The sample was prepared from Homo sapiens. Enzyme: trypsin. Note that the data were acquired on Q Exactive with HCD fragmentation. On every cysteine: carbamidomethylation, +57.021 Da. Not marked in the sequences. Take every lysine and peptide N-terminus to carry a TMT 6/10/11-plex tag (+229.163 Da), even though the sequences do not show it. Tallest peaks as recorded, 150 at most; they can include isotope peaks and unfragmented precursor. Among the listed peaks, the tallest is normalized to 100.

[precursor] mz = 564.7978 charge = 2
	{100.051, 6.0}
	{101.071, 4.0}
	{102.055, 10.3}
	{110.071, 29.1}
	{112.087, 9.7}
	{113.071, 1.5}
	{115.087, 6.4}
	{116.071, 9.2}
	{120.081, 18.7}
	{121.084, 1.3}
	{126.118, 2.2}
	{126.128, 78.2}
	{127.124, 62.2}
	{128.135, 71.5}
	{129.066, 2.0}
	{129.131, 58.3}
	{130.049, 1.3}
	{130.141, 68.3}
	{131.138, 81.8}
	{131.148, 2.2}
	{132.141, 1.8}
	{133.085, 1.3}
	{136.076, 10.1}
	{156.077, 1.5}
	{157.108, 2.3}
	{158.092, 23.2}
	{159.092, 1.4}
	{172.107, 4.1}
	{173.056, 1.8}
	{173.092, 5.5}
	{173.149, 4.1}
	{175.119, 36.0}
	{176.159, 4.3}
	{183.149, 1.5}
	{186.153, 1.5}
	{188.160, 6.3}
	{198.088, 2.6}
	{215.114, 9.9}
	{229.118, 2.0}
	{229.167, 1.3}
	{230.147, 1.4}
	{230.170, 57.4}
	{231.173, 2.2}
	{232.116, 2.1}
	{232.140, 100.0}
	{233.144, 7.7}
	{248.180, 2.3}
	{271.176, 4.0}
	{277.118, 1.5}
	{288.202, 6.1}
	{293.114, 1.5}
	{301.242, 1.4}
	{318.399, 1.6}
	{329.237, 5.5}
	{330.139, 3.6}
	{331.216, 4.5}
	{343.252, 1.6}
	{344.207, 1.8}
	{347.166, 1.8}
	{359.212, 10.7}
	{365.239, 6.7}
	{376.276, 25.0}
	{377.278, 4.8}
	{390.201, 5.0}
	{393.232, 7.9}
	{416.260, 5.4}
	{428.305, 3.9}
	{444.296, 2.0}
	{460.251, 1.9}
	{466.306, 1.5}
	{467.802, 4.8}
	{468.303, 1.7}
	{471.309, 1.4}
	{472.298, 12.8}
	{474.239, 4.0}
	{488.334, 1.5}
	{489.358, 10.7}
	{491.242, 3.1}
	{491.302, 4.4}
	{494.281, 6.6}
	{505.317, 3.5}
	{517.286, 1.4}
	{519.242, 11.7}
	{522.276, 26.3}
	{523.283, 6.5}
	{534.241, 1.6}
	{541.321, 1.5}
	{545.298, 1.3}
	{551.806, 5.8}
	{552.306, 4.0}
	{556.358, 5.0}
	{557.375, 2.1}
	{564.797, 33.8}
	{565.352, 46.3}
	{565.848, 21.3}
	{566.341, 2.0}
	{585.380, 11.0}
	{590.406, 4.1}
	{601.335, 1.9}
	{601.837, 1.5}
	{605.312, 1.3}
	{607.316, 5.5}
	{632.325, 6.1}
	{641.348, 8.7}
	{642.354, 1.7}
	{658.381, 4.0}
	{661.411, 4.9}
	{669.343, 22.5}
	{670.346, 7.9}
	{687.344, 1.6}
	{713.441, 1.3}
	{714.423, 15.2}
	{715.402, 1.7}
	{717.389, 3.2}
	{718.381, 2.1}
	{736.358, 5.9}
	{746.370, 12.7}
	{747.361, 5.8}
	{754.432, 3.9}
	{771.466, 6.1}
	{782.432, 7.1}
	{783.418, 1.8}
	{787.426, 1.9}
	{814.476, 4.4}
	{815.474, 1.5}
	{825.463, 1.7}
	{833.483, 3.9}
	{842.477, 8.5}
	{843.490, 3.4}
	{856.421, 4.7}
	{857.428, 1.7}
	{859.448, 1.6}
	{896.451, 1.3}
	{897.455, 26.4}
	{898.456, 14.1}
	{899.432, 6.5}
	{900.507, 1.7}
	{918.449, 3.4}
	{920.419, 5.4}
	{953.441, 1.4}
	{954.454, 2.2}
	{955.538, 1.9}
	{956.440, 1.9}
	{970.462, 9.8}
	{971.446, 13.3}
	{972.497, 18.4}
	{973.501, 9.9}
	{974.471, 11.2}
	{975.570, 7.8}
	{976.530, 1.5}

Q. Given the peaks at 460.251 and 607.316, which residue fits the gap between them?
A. They sit 147.065 apart, and that matches phenylalanine (F) (residue mass 147.068).

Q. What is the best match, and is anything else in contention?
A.
1. YEFLN(+0.98)GR, probability 0.99

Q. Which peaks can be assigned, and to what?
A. y2+ (232.14), reporter (131.14), reporter (126.13), reporter (128.14), reporter (130.14), reporter (127.12), reporter (129.13), cleaved tag (230.17), y1+ (175.12), precursor++ (564.80), b5+ (897.46), b2+ (522.28), y1-NH3+ (158.09), b3+ (669.34), imm. F (120.08), b5+ 13C (898.46), imm. E (102.06), imm. Y (136.08), y2-NH3+ (215.11), imm. R-NH3 (112.09), a3+ (641.35), b3+ 13C (670.35), b1+ (393.23), y2+ 13C (233.14), b4+ (782.43), a1+ (365.24), a2+ (494.28), b2+ 13C (523.28), y6+ (736.36), y5+ (607.32), internal EFL (390.20), a4+ (754.43), y3-NH3+ (330.14), y1-H2O+ (157.11), reporter (126.12), cleaved tag 13C (231.17), reporter (131.15), y4+ (460.25), reporter 13C (132.14), y3+ (347.17), a3+ 13C (642.35), imm. F 13C (121.08)